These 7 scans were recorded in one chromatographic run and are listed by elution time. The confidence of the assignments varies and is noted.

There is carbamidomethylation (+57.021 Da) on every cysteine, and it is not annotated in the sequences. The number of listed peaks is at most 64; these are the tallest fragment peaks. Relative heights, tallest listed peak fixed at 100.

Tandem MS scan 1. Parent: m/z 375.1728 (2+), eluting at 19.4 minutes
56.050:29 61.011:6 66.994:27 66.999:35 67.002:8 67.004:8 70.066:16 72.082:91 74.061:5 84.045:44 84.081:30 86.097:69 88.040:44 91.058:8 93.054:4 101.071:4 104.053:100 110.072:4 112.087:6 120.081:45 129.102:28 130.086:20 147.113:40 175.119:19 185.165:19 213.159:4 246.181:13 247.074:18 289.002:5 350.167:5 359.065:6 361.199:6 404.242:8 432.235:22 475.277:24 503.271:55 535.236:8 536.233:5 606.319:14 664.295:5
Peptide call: not identified
Neutral mass: 748.331 Da

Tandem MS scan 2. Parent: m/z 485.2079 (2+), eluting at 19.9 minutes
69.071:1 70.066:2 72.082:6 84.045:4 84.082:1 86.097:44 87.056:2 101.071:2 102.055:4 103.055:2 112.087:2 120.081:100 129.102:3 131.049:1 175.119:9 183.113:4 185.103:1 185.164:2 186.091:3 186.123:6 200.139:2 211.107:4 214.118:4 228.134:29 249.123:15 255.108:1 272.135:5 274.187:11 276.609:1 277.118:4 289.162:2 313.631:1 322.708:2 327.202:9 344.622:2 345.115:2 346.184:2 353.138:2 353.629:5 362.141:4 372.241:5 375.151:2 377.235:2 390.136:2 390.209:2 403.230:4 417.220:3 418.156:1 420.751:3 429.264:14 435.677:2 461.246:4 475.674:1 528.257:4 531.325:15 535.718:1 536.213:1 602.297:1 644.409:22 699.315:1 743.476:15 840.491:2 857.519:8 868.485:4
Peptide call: no peptide assigned
Neutral mass: 968.401 Da
Part of the spectrum fits: INVIKEVR/2 at m/z 485.80, with y1 175.119, b2 228.134, y2 274.187, b3 327.202, y3 403.230, y4 531.325, y5 644.409, y6 743.476, y7 857.519

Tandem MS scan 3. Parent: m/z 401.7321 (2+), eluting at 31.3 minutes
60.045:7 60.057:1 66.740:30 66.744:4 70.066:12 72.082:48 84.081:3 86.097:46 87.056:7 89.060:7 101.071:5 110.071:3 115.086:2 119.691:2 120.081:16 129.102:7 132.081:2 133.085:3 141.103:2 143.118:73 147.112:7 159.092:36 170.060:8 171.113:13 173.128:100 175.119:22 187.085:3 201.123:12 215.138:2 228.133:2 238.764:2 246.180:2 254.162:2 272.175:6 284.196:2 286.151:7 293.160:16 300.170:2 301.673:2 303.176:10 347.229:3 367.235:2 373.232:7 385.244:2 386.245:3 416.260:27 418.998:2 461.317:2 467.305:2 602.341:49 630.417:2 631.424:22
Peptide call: not identified
Neutral mass: 801.450 Da

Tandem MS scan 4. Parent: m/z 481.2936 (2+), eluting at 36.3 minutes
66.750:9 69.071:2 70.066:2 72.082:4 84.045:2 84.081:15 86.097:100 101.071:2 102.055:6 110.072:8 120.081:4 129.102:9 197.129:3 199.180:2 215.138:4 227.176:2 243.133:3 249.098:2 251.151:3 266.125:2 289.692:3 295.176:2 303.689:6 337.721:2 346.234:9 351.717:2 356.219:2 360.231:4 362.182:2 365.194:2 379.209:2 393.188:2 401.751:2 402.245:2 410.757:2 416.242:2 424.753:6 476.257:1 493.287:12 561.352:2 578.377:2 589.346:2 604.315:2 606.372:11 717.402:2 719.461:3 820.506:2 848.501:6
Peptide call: unknown
Neutral mass: 960.573 Da

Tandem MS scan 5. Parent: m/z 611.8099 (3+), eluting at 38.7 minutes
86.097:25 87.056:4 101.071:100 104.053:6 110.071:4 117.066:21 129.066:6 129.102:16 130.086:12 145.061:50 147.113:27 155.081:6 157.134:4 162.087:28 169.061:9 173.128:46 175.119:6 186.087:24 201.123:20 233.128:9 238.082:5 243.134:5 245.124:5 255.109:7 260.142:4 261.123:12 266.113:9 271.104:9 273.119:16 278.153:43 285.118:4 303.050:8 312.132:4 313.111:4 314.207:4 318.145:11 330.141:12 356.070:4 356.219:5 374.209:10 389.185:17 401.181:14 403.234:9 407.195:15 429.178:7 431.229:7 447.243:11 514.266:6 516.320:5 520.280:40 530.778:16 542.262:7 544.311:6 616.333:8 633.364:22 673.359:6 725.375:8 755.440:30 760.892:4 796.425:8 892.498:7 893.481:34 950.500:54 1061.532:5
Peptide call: no confident match
Neutral mass: 1832.408 Da
Part of the spectrum fits: SGQGPYILEMK/2 at m/z 611.81, with b2 145.061, y1 147.113, b3 273.119, y2 278.153, b4 330.141, y3 407.195, y4 520.280, y5 633.364, y6 796.425, y7 893.481, y8 950.500

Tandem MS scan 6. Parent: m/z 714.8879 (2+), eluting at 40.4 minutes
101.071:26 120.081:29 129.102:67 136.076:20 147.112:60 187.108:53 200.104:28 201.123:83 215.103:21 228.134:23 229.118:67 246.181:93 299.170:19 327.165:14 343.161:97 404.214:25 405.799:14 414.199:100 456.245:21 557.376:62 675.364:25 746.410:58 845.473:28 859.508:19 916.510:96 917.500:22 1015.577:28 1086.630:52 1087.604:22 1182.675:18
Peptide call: unknown
Neutral mass: 1427.761 Da

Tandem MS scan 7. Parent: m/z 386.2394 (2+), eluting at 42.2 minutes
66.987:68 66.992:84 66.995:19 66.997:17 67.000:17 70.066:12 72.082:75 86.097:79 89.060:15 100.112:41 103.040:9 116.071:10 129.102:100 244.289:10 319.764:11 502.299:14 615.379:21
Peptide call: GVLDVLR
Posterior probability: 0.60
Other contenders: something else, probability 0.40
Neutral mass: 770.464 Da
Assigned peaks:
72.082: immonium V
86.097: immonium L/I
129.102: a2
502.299: y4
615.379: y5

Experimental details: The sample originates from Caulobacter vibrioides. Formaldehyde-crosslinked cells grown in M2G with xylose were lysed (French press, Triton X-100), anti-FLAG magnetic bead pull-down, on-bead trypsin digestion, C18 cleanup, LC-MS/MS on Q Exactive Plus. Recorded for this sample: strain: NA1000 derivative; material: cells; extract: anti-FLAG co-immunoprecipitation after formaldehyde crosslinking. Digestion protease: trypsin. Acquired on Q Exactive Plus with HCD.